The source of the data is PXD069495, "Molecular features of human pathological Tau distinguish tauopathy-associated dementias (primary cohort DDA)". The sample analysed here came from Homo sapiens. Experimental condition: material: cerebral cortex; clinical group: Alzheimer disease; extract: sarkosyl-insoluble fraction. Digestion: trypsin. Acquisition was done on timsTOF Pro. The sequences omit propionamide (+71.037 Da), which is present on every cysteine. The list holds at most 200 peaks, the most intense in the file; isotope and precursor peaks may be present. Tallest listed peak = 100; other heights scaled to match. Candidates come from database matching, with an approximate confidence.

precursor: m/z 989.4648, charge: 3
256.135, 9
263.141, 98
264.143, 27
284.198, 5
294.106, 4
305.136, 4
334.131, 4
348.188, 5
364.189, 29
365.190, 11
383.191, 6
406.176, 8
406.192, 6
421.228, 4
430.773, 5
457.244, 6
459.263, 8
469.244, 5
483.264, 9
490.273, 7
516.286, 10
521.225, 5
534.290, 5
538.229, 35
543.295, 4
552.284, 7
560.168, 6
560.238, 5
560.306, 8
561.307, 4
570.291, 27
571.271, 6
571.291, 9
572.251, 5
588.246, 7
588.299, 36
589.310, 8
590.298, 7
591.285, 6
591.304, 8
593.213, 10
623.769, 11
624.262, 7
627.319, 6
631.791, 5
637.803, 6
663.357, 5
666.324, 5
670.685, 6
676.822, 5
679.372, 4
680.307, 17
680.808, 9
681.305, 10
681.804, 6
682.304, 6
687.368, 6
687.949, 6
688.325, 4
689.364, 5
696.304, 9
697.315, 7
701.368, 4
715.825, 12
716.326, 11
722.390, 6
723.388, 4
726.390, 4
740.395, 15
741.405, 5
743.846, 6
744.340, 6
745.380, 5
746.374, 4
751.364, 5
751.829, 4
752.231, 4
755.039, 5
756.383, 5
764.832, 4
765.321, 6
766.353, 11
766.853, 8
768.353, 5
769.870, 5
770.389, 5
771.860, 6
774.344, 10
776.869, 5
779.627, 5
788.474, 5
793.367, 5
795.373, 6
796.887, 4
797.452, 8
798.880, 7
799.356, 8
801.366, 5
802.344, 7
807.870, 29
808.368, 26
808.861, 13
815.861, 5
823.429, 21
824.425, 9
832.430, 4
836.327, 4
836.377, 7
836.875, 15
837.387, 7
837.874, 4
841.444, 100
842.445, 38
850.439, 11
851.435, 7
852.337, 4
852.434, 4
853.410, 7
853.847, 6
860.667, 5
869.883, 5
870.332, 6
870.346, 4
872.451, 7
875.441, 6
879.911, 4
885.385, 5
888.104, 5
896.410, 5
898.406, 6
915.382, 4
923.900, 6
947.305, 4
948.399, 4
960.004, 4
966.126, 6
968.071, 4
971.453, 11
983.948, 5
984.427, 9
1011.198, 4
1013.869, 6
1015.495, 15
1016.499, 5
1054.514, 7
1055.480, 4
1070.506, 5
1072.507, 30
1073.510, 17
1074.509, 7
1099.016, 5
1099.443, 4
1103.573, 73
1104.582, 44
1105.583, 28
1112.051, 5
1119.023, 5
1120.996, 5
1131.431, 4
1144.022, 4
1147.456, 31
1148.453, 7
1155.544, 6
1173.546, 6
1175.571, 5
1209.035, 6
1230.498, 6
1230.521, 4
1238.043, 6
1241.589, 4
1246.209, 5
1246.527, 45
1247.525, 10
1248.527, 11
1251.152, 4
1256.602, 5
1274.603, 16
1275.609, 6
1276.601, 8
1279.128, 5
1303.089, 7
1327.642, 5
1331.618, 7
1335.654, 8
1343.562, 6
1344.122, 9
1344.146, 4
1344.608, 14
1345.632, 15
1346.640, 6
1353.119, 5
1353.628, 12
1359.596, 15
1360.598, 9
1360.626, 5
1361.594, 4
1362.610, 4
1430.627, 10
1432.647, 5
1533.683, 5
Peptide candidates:
* FDFQGTCNYVLATTGCPGVSTQGLTPF (fairly high)
Theoretical neutral mass: 2965.3626 Da
Backbone bonds with an ion: 12 of 26
Protein match: IgGFc-binding protein (FCGBP, Q9Y6R7)
Taxon: Homo sapiens
Order not fixed by the main ion series: F1-Q4, G5-T6, N8-Y9, T13-C16, P17-V19, S20-Q22, G23-L24, P26-F27
Explained peaks:
m/z 263.141: y(2)
m/z 264.143: y(2) 13C
m/z 284.198: int(VLA)
m/z 364.189: y(3)
m/z 365.190: y(3) 13C
m/z 459.263: y(4)-H2O
m/z 516.286: y(5)-H2O
m/z 534.290: y(5)
m/z 538.229: b(4)
m/z 570.291: int(PGVSTQ)
m/z 571.291: int(PGVSTQ) 13C
m/z 696.304: b(6)
m/z 745.380: y(7)-H2O
m/z 746.374: y(7)-NH3
m/z 832.430: y(8)-H2O
m/z 850.439: y(8)
m/z 851.435: y(8) 13C
m/z 852.337: b(7)-H2O
m/z 852.434: y(8) 13C2
m/z 870.332: b(7)
m/z 1103.573: y(11)
m/z 1104.582: y(11) 13C
m/z 1105.583: y(11) 13C2
m/z 1147.456: b(9)
m/z 1148.453: b(9) 13C
m/z 1246.527: b(10)
m/z 1247.525: b(10) 13C
m/z 1248.527: b(10) 13C2
m/z 1331.618: a(11)
m/z 1359.596: b(11)
m/z 1360.598: b(11) 13C
m/z 1361.594: b(11) 13C2
m/z 1430.627: b(12)